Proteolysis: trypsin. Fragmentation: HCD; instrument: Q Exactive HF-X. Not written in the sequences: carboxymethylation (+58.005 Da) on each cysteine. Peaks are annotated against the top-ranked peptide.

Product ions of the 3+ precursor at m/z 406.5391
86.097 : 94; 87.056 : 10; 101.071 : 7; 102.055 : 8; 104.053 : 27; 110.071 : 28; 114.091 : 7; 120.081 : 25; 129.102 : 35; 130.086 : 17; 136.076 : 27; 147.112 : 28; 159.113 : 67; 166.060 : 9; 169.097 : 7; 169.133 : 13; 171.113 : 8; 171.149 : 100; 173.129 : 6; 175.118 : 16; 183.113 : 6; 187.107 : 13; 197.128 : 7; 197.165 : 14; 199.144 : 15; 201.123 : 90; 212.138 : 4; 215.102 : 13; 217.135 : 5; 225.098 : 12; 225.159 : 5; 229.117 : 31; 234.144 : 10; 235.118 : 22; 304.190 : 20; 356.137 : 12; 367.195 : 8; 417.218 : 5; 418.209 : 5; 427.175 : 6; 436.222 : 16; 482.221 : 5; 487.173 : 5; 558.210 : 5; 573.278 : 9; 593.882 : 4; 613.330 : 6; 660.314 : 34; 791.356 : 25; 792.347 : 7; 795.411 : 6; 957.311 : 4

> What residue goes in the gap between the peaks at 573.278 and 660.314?
Peak-to-peak difference 87.036; matches serine (S), residue mass 87.032.

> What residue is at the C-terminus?
Residue: lysine (K).

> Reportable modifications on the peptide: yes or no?
No reportable modification.

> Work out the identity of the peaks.
147.112 y1 +K
234.144 y2 +S
436.222 y4 +MA
573.278 y5 +H
660.314 y6 +S
791.356 y7 +M
199.144 b2 +VV
129.102 y1-18
130.086 y1-17
418.209 y4-18
171.149 a2
187.107 int(VD-28)
201.123 int(DL-28)
215.102 int(VD)
225.098 int(SH)
229.117 int(DL)
356.137 int(MSH)
427.175 int(SHMA)
86.097 imm L/I
104.053 imm M
110.071 imm H

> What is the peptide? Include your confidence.
VVDLMSHMASK
ID confidence: firm, 99%